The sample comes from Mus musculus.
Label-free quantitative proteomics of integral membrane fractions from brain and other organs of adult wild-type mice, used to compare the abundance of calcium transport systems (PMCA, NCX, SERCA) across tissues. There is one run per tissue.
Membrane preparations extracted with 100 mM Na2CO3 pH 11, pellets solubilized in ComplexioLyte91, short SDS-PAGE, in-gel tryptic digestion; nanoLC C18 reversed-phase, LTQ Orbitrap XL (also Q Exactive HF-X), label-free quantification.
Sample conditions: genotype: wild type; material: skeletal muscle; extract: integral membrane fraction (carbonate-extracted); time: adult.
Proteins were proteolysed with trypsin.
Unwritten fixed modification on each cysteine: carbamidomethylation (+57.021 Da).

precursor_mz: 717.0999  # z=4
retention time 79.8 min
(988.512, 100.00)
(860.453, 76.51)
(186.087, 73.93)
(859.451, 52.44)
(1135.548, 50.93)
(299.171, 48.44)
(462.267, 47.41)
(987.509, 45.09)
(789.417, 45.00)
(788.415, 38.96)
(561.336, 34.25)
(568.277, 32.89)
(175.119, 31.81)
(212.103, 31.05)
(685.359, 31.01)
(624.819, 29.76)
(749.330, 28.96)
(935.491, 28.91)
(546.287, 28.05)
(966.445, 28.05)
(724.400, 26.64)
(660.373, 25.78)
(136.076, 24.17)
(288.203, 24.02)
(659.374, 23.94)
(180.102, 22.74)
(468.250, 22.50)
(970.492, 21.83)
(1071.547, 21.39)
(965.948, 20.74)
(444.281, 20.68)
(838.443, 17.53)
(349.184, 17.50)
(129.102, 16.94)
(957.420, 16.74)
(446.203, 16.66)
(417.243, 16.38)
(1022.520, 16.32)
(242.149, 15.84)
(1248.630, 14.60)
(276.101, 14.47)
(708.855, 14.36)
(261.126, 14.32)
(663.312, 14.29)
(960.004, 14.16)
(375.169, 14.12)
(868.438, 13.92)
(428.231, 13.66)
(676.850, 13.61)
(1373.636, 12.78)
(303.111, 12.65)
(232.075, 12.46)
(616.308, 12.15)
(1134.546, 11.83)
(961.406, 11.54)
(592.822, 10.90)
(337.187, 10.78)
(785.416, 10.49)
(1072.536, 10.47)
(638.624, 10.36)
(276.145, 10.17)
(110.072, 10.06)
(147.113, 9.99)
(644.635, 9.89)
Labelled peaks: [(175.119, "y1"), (349.184, "y3"), (462.267, "y4"), (561.336, "y5"), (724.400, "y6"), (838.443, "y7"), (935.491, "y8"), (468.250, "y8++"), (965.948, "b17++"), (276.145, "b2-H2O"), (110.072, "imm(H)"), (136.076, "imm(Y)"), (966.445, "b17++ iso1")]
Possible sequences:
- [+27.9949]-HKTDLNHENLKGGDDLDPNYVLSSR (confidence 25%)
- another sequence or form (confidence 75%)
Neutral mass: 2864.370 Da